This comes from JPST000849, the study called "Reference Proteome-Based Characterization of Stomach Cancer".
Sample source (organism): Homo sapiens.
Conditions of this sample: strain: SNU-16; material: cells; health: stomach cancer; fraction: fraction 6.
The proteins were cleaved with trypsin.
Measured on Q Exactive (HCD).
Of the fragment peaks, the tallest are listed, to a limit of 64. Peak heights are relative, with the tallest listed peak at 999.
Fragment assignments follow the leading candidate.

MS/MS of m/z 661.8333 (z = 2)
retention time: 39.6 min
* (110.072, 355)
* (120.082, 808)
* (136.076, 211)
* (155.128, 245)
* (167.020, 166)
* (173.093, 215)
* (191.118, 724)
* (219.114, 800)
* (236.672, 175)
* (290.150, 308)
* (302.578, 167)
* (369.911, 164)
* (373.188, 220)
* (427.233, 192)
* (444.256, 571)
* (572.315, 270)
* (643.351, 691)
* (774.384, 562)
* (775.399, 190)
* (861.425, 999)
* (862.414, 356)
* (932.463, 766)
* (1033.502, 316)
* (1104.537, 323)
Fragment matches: imm(F) at 120.082, int AT at 173.093, a2 at 191.118, b2 at 219.114, b3 at 290.150, b4-H2O at 373.188, y4-NH3 at 427.233, y4 at 444.256, y5 at 572.315, y6 at 643.351, y7 at 774.384, y8 at 861.425, y9 at 932.463, y10 at 1033.502, y11 at 1104.537
ID: AFATASMAQPATR
Confidence: 99%
Not ruled out: none found
Mass error: +5.4 ppm | Intensity explained: 79% | Bond coverage: 8 of 12 | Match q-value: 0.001 | From protein: Ribonuclease P protein subunit p25 (RPP25, Q9BUL9) | Location: 51-63 | Protein's organism: Homo sapiens | Neutral mass: 1321.652 Da